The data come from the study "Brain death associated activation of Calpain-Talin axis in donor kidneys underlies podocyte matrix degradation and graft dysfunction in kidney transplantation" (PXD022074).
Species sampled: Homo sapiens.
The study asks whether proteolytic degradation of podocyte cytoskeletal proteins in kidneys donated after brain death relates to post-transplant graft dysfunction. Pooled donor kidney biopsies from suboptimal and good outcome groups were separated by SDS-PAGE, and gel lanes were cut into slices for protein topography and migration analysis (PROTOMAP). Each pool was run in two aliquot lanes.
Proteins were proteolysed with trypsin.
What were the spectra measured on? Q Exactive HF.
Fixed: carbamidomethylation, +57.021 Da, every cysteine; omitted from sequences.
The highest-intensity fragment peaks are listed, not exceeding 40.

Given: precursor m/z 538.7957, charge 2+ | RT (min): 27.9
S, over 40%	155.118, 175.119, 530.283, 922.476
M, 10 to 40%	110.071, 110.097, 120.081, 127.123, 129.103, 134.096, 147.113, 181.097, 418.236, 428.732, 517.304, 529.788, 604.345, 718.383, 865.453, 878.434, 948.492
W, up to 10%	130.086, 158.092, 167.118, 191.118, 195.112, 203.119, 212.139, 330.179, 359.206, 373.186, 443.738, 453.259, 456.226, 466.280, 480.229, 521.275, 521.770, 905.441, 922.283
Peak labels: y1 at 175.119, y4 at 418.236, y5 at 517.304, y6 at 604.345, y7 at 718.383, y8 at 865.453, y9 at 922.476, b1 at 155.118, b2 at 212.139, b3 at 359.206, b6^2 at 330.179, y1-17 at 158.092, y9-17 at 905.441, b2-17 at 195.112, b4-17 at 456.226, a1 at 127.123, precursor-18^2 at 529.788, precursor-17^2 at 530.283, F immonium at 120.081
Proposed sequence: [Delta:H(2)C(2)]-KGFNSVATAR
Estimated confidence: 0.90
Not ruled out: none in contention
Modifications: an acetaldehyde adduct on the N-terminus | Monoisotopic mass: 1075.5774 Da | Matched intensity: 68% | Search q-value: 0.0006 | Protein: Epoxide hydrolase 1 (EPHX1, P07099) | Position in protein: 197-206 | Organism: Homo sapiens | Neutral mass: 1075.577 Da | Order not shown by the fragments: A7-A9